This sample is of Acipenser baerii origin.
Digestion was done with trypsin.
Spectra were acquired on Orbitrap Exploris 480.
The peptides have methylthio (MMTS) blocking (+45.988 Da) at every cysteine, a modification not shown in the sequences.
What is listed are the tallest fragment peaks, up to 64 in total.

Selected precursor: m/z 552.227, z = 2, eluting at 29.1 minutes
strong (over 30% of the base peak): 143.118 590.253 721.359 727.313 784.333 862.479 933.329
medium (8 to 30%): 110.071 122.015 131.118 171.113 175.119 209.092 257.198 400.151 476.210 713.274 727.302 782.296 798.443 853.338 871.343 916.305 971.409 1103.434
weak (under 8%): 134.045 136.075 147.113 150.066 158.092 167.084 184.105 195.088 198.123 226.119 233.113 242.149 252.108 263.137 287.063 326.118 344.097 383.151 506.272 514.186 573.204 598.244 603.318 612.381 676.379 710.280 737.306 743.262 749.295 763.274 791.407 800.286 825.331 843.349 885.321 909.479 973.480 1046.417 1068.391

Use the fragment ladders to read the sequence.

The precursor at m/z 552.227 with charge 2+ has a neutral mass of 1102.439 Da.

From the C-terminus, the y series, with water plus one proton (19.018) as its origin:
y1 175.119: +156.101 = R
y(n) 476.210: +301.091 = tentatively D + W, order unknown
y(n) 590.253: +114.043 = N
y(n) 727.313: +137.060 = H
y(n) 784.333: +57.020 = G
y(n) 933.329: +148.996 = C(+45.99)
y(n) 1046.417: +113.088 = L/I
MH+ - last y ion: 57.03 = G

b series | from N-terminus | start H+ (1.007):
b2 171.113: +170.106 = tentatively A + V, or G + L/I, order unknown
b(n) 514.186: +343.073 = an unread stretch
b(n) 743.262: +229.076 = tentatively D + N, order unknown
b(n) 800.286: +57.024 = G
MH+ minus water minus the last b ion: 285.15 = tentatively E + R, or V + W, order unknown

The complement of y 476.210 lies 115.02 from b 743.262: D
The complement of y 175.119 lies 129.05 from b 800.286: E

With a calculated mass of 1102.428 Da, GLCGHNDGER is the matched peptide. These steps cannot tell L from I.

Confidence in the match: 90%
Peaks accounted for:
175.119  y1
476.210  y4
590.253  y5
727.313  y6
784.333  y7
933.329  y8
1046.417  y9
171.113  b2
514.186  b5
743.262  b7
800.286  b8
158.092  y1-NH3
710.280  y6-NH3
916.305  y8-NH3
143.118  a2
1103.434  precursor
195.088  internal GH
252.108  internal HN
110.071  H immonium